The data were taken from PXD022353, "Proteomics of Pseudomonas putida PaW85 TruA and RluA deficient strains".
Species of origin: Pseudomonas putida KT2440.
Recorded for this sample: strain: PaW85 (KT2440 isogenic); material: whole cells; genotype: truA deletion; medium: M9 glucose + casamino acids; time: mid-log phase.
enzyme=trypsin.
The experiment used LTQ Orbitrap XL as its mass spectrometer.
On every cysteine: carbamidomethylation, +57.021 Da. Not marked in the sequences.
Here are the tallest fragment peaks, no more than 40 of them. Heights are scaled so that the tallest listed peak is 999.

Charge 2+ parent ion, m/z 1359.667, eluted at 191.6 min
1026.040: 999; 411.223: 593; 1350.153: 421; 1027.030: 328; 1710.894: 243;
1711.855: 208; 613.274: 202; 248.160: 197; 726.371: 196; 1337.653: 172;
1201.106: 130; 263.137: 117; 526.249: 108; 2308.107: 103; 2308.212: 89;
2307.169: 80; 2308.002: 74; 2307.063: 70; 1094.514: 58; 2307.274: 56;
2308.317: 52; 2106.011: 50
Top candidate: STEFSDGLGLPRPQITYELSDYTK selected as M+1 (likely, 70%); else STEFSDGLGLPRPQ[Deamidated]ITYELSDYTK (unlikely, 15%); else something else (unlikely, 15%)
Peaks accounted for for the leading candidate:
y18^2: 1026.040
y3: 411.223
parent-H2O^2: 1350.153
y5: 613.274
y2: 248.160
y6: 726.371
y4: 526.249